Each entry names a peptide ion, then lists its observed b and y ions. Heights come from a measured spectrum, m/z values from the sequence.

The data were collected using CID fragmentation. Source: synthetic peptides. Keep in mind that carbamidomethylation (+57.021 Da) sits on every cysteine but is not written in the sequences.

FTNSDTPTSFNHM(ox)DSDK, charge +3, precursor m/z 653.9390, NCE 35
249.123 79 b2
262.140 6 y2
306.121 2 y5^2+
349.172 16 y3
363.166 12 b3
374.650 5 y6^2+
431.672 8 y7^2+
450.198 21 b4
464.199 3 y4
505.206 15 y8^2+
548.722 32 y9^2+
565.225 97 b5
599.246 45 y10^2+
611.234 20 y5
647.772 54 y11^2+
666.273 19 b6
675.291 6 b12^2+
698.296 202 y12^2+
748.293 10 y6
755.809 151 y13^2+
763.326 3 b7
799.325 243 y14^2+
806.323 15 b14^2+
849.839 20 b15^2+
856.347 999 y15^2+
862.336 14 y7
864.373 14 b8
906.871 137 y16^2+
907.352 137 b16^2+
951.405 3 b9
1009.404 6 y8
1096.436 5 y9
1098.474 4 b10
1197.484 1 y10
1294.537 4 y11
1395.584 1 y12

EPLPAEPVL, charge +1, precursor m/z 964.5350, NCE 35
328.223 205 y3
340.187 9 b3
437.239 6 b4
457.266 89 y4
508.277 88 b5
528.303 4 y5
625.356 999 y6
637.319 604 b6
734.372 17 b7
738.440 186 y7
833.440 224 b8
835.492 11 y8

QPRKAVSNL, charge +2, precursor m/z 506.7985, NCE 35
226.119 12 b2
246.145 148 y2
291.180 8 b5^2+
316.192 105 y6^2+
333.177 217 y3
340.714 4 b6^2+
382.220 39 b3
384.230 54 b7^2+
394.243 100 y7^2+
432.245 999 y4
441.251 562 b8^2+
503.282 5 y5
510.315 28 b4
581.352 91 b5
631.377 79 y6
680.420 345 b6
767.452 90 b7
787.478 56 y7
881.495 4 b8
884.531 8 y8

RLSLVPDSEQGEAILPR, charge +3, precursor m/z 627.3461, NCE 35
175.119 2 y1
179.116 3 b3^2+
249.674 5 y4^2+
270.192 10 b2
272.172 319 y2
285.192 5 y5^2+
333.719 6 b6^2+
357.224 8 b3
378.224 5 y7^2+
385.256 753 y3
434.748 6 b8^2+
442.253 69 y8^2+
470.309 35 b4
498.340 305 y4
499.269 153 b9^2+
506.775 15 y9^2+
550.291 16 y10^2+
563.299 205 b10^2+
569.377 739 y5
591.809 132 b11^2+
656.331 609 y12^2+
666.430 3 b6
691.849 491 b13^2+
698.420 93 y6
748.391 999 b14^2+
755.441 273 y7
762.407 8 y14^2+
781.457 44 b7
804.933 867 b15^2+
805.923 150 y15^2+
853.460 27 b16^2+
868.489 18 b8
883.500 73 y8
997.531 33 b9
1012.542 9 y9
1125.590 16 b10
1182.611 3 b11

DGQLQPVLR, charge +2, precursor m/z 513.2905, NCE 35
173.056 17 b2
175.119 37 y1
288.203 48 y2
301.114 260 b3
306.695 2 y5^2+
363.237 5 y6^2+
387.271 15 y3
414.198 308 b4
427.266 61 y7^2+
455.777 22 y8^2+
484.324 999 y4
542.257 403 b5
612.383 414 y5
639.310 5 b6
725.467 299 y6
738.378 34 b7
851.462 77 b8
853.525 4 y7
910.547 1 y8

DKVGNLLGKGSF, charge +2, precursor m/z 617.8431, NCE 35
244.129 173 b2
253.118 39 y2
310.140 36 y3
314.177 3 b6^2+
343.198 254 b3
361.216 1 y7^2+
399.229 10 b8^2+
400.219 63 b4
438.235 141 y4
463.277 30 b9^2+
491.788 61 b10^2+
495.256 661 y5
496.282 118 y10^2+
514.262 56 b5
535.304 471 b11^2+
560.330 999 y11^2+
608.340 793 y6
627.346 89 b6
721.424 188 y7
740.430 360 b7
797.452 89 b8
835.467 124 y8
892.489 719 y9
925.547 226 b9
982.568 54 b10
991.557 573 y10
1069.600 33 b11

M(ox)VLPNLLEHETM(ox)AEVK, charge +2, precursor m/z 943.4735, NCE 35
360.195 134 b3
375.224 3 y3
446.261 58 y4
457.248 3 b4
532.284 13 b9^2+
571.291 21 b5
593.296 29 y5
601.790 4 y10^2+
647.329 8 b11^2+
658.332 9 y11^2+
684.375 86 b6
694.344 62 y6
715.353 19 y12^2+
720.847 35 b12^2+
756.365 84 b13^2+
763.880 999 y13^2+
797.459 86 b7
820.422 487 y14^2+
820.887 487 b14^2+
823.387 70 y7
869.956 149 y15^2+
870.421 149 b15^2+
926.502 229 b8
960.445 155 y8
1063.560 27 b9
1089.488 184 y9
1192.603 65 b10
1202.572 178 y10
1293.651 41 b11
1315.656 29 y11
1429.699 32 y12
1440.686 24 b12
1511.723 16 b13
1526.752 485 y13
1639.836 20 y14
1640.766 124 b14
1738.904 4 y15
1739.834 37 b15

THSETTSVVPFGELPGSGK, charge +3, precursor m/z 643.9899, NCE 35
204.134 2 y2
223.124 1 y5^2+
228.098 3 b4^2+
239.114 2 b2
278.622 1 b5^2+
279.666 1 y6^2+
291.166 1 y3
326.146 2 b3
329.146 1 b6^2+
344.187 1 y7^2+
348.188 2 y4
372.662 4 b7^2+
372.698 4 y8^2+
422.196 86 b8^2+
445.241 70 y5
446.232 12 y9^2+
455.188 5 b4
471.730 305 b9^2+
494.759 999 y10^2+
520.256 30 b10^2+
544.293 127 y11^2+
556.236 4 b5
558.325 19 y6
593.791 37 b11^2+
593.827 37 y12^2+
622.301 42 b12^2+
637.343 3 y13^2+
657.284 3 b6
686.823 16 b13^2+
687.367 35 y7
738.391 6 y15^2+
743.365 99 b14^2+
744.316 70 b7
744.389 70 y8
802.912 3 y16^2+
820.402 4 b16^2+
843.384 184 b8
863.918 21 b17^2+
891.457 20 y9
892.429 13 b18^2+
914.957 4 y18^2+
942.453 444 b9
988.510 401 y10
1039.505 2 b10
1087.578 18 y11
1186.574 1 b11
1186.647 1 y12
1243.595 1 b12
1273.679 1 y13